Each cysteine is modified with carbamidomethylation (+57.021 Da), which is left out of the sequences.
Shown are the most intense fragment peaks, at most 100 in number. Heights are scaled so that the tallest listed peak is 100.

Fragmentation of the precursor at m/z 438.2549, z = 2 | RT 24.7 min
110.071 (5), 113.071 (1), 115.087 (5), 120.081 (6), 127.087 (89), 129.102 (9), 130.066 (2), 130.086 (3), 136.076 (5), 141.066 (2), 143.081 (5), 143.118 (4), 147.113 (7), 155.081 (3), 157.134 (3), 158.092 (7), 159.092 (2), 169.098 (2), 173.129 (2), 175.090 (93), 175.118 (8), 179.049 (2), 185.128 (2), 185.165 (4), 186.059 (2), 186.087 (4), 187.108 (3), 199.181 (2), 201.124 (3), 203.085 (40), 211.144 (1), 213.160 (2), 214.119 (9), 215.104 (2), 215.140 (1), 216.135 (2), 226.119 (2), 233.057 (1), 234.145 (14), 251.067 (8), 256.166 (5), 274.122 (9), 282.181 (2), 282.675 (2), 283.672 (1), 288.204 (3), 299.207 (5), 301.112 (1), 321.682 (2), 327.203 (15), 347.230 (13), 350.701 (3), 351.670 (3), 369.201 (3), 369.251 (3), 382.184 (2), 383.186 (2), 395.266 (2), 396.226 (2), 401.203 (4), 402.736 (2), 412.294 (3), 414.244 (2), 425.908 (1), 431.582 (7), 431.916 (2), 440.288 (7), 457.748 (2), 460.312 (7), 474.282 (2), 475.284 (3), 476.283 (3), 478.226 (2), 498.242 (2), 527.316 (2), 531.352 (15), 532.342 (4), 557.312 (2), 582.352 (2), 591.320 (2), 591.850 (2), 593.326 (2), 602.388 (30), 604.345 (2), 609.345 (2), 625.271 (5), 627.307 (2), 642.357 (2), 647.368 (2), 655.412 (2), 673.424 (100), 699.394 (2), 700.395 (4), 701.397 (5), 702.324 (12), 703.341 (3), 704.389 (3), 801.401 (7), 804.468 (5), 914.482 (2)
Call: AMAAALLSK
Confidence: very high
Precursor neutral mass: 874.495 Da
What each peak is: 115.087 -> internal-AA-28, 129.102 -> y1-18, 130.086 -> y1-17, 143.081 -> internal-AA, 147.113 -> y1, 157.134 -> internal-AL-28, 173.129 -> internal-LS-28, 175.090 -> a2, 185.128 -> internal-AL, 201.124 -> internal-LS, 203.085 -> b2, 214.119 -> internal-AAA, 216.135 -> y2-18, 234.145 -> y2, 256.166 -> internal-AAL, 274.122 -> b3, 327.203 -> internal-AAAL, 347.230 -> y3, 369.251 -> internal-AALL, 402.736 -> y8^2+, 460.312 -> y4, 531.352 -> y5, 602.388 -> y6, 655.412 -> y7-18, 673.424 -> y7, 804.468 -> y8

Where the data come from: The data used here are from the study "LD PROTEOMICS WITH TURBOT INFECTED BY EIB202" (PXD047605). The sample under study is from Scophthalmus maximus. Turbot were injected intraperitoneally with PBS, live Edwardsiella piscicida EIB202, or inactivated EIB202 to test how immune stimulation changes the liver lipid droplet proteome. Liver lipid droplets were isolated 48 hours after injection and analysed by label-free quantitative proteomics. Sample details: material: liver lipid droplets; time: 48 hours post-injection; treatment: PBS injection (control). Digestion was done with trypsin. Acquisition: HCD on Q Exactive HF.